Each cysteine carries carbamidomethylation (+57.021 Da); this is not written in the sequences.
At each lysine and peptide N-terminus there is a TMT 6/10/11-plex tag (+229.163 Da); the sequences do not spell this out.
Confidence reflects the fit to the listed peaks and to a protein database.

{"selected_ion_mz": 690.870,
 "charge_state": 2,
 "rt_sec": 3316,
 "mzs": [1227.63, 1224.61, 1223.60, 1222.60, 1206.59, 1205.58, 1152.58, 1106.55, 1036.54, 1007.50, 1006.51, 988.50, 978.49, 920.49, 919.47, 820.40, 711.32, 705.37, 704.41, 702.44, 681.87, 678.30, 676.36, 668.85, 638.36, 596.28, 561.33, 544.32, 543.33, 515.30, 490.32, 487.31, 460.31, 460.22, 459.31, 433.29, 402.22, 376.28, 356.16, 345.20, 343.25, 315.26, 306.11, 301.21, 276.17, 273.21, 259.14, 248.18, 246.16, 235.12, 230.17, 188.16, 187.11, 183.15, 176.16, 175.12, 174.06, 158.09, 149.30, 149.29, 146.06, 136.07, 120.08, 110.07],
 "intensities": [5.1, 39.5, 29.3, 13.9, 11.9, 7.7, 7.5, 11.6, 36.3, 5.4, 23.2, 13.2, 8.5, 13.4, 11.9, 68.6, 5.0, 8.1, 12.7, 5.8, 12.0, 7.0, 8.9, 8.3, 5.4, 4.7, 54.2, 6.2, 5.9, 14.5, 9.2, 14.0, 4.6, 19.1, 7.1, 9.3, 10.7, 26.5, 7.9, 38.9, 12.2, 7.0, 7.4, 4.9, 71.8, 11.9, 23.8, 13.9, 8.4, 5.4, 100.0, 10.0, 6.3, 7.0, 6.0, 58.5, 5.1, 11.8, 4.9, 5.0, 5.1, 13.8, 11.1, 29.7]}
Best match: DGIW(+3.99)DVSVTR
Chance of being right: 0.90
Other possibilities: none
Modifications: oxidation to kynurenine on W4 | Chemical formula: C57[13C]4H98N15[15N]O20 | Bonds covered: 9 of 9 | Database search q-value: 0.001 | Precursor neutral mass: 1379.725 Da | Order not fixed by the main ion series: none
Peak identities:
158.09 → y1-NH3
175.12 → y1
187.11 → internal-VS
230.17 → whole tag
259.14 → y2-NH3
276.17 → y2
306.11 → internal-W(+3.99)D
345.20 → b1
402.22 → b2
487.31 → a3
515.30 → b3
543.33 → y5-H2O
561.33 → y5
676.36 → y6
681.87 → precursor-H2O 2+
705.37 → b4
820.40 → b5
919.47 → b6
988.50 → b7-H2O
1006.51 → b7
1036.54 → y9

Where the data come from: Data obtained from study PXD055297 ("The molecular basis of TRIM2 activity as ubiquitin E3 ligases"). Organisms in this study: Homo sapiens and Mus musculus. Conditions of this sample: method: TMT isobaric labelling, high pH reversed-phase fractionation, nanoLC-MS/MS DDA; fraction: fraction 10. The enzyme used for digestion was trypsin. Fragmentation method: HCD.